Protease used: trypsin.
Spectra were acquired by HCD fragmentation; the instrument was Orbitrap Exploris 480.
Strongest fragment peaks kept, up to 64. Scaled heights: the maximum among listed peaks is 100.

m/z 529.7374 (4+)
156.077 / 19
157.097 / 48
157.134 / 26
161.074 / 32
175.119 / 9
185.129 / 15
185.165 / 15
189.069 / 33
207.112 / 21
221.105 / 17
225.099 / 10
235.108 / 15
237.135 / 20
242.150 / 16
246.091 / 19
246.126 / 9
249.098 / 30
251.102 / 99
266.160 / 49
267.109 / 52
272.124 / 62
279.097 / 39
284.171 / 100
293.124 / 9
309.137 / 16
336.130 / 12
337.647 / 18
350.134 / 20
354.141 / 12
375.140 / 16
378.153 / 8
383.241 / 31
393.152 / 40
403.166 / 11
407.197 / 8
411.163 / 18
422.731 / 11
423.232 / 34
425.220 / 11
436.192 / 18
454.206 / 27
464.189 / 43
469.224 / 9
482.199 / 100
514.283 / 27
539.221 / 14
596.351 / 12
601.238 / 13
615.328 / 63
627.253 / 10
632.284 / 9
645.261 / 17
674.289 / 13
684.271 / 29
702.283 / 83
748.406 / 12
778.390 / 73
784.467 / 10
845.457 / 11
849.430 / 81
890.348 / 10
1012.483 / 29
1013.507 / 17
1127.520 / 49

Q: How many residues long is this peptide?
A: Its length is 19 residues.

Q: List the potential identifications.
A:
1. EHSGAYGMGVDYAYTMVHK 0.99

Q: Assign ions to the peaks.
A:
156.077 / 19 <none>
157.097 / 48 <GV internal>
157.134 / 26 <none>
161.074 / 32 <GM-CO internal>
175.119 / 9 <none>
185.129 / 15 <none>
185.165 / 15 <none>
189.069 / 33 <GM internal>
207.112 / 21 <AY-CO internal>
221.105 / 17 <none>
225.099 / 10 <HS internal>
235.108 / 15 <AY internal>
237.135 / 20 <VH internal>
242.150 / 16 <none>
246.091 / 19 <GMG internal>
246.126 / 9 <none>
249.098 / 30 <b(2)-H2O>
251.102 / 99 <DY-CO internal>
266.160 / 49 <y(2)-H2O>
267.109 / 52 <b(2)>
272.124 / 62 <GVD internal>
279.097 / 39 <DY internal>
284.171 / 100 <y(2)>
293.124 / 9 <none>
309.137 / 16 <none>
336.130 / 12 <b(3)-H2O>
337.647 / 18 <none>
350.134 / 20 <DYA internal>
354.141 / 12 <b(3)>
375.140 / 16 <none>
378.153 / 8 <none>
383.241 / 31 <y(3)>
393.152 / 40 <b(4)-H2O>
403.166 / 11 <MGVD internal>
407.197 / 8 <none>
411.163 / 18 <b(4)>
422.731 / 11 <none>
423.232 / 34 <none>
425.220 / 11 <y(7)++>
436.192 / 18 <none>
454.206 / 27 <a(5)>
464.189 / 43 <b(5)-H2O>
469.224 / 9 <TMVH internal>
482.199 / 100 <b(5)>
514.283 / 27 <y(4)>
539.221 / 14 <none>
596.351 / 12 <none>
601.238 / 13 <none>
615.328 / 63 <y(5)>
627.253 / 10 <b(6)-H2O>
632.284 / 9 <none>
645.261 / 17 <b(6)>
674.289 / 13 <a(7)>
684.271 / 29 <b(7)-H2O>
702.283 / 83 <b(7)>
748.406 / 12 <none>
778.390 / 73 <y(6)>
784.467 / 10 <none>
845.457 / 11 <none>
849.430 / 81 <y(7)>
890.348 / 10 <b(9)>
1012.483 / 29 <y(8)>
1013.507 / 17 <none>
1127.520 / 49 <y(9)>